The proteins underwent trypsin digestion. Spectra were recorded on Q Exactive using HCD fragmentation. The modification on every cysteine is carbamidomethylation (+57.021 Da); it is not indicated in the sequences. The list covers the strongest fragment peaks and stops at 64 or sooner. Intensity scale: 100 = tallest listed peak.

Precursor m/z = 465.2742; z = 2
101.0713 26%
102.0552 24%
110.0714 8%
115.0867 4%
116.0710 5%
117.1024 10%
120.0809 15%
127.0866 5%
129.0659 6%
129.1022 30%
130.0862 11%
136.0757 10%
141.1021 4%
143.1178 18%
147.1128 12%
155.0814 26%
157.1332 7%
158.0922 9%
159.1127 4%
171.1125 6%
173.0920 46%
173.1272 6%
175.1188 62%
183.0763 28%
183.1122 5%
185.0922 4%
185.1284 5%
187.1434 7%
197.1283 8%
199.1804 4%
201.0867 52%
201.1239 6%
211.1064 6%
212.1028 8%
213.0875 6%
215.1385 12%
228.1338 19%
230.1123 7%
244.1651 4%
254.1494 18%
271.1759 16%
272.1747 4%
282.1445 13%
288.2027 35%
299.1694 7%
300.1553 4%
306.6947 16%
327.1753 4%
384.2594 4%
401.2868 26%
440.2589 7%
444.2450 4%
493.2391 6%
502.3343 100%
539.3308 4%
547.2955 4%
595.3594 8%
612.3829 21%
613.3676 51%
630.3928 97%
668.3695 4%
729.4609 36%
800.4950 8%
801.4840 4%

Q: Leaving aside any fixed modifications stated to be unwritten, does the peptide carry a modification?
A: Negative.

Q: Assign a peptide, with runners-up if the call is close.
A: EAVQTILR - 99%

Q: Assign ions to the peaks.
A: 101.0713: immonium Q | 102.0552: a1 | 143.1178: int AV-CO | 158.0922: y1-NH3 | 171.1125: int AV | 173.0920: a2 | 175.1188: y1 | 183.0763: b2-H2O | 187.1434: int TI-CO | 197.1283: int TI-H2O | 201.0867: b2 | 212.1028: int QT-H2O | 215.1385: int TI | 228.1338: int VQ | 230.1123: int QT | 271.1759: y2-NH3 | 282.1445: b3-H2O | 288.2027: y2 | 299.1694: int AVQ | 300.1553: b3 | 306.6947: y5-H2O(2+) | 384.2594: y3-NH3 | 401.2868: y3 | 502.3343: y4 | 612.3829: y5-H2O | 613.3676: y5-NH3 | 630.3928: y5 | 729.4609: y6 | 800.4950: y7

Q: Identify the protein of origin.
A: phosphoglucomutase (alpha-D-glucose-1,6-bisphosphate-dependent) (D9Q98_001983, A0A9D4TVC9), residues 129 to 136.

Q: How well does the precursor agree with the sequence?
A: Error -0.4 ppm vs. calculated m/z 465.2744.

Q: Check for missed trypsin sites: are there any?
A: Zero.

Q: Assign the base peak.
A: The peak at m/z 502.3343 is y4: the last 4 residues (TILR), charge 1+.